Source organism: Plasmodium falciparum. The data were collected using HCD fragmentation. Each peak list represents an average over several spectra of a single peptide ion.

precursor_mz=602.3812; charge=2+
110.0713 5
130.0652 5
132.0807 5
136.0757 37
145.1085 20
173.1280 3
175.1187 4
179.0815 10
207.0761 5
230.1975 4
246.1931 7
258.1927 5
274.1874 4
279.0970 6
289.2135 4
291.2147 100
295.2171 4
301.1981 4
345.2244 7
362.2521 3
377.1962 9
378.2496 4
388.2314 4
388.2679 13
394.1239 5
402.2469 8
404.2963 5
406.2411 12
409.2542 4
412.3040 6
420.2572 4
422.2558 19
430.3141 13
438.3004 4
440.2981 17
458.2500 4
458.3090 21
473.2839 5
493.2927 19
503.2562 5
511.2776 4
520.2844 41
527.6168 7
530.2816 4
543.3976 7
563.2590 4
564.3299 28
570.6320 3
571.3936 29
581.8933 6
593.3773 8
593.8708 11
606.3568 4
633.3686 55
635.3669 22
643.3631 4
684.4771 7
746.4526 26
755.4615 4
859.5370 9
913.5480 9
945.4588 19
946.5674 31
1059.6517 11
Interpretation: (itraq4)-ISLLLNDK(itraq4) - 99%
Modifications: an iTRAQ 4-plex tag on the N-terminus and an iTRAQ 4-plex tag on K8; Molecular formula: C49[13C]6H98N12[15N]2O15; Theoretical neutral mass: 1202.7478 Da; Matched intensity: 57%; Order not fixed by the main ion series: none
Fragment matches: 145.1085 is tag ion | 230.1975 is a(1) | 258.1927 is b(1) | 274.1874 is y(1)-NH3 | 291.2147 is y(1) | 345.2244 is b(2) | 388.2314 is y(2)-H2O | 406.2411 is y(2) | 430.3141 is a(3) | 440.2981 is b(3)-H2O | 458.3090 is b(3) | 503.2562 is y(3)-NH3 | 520.2844 is y(3) | 543.3976 is a(4) | 571.3936 is b(4) | 593.3773 is precursor-H2O++ | 593.8708 is precursor-NH3++ | 633.3686 is y(4) | 684.4771 is b(5) | 746.4526 is y(5) | 859.5370 is y(6) | 913.5480 is b(7) | 946.5674 is y(7)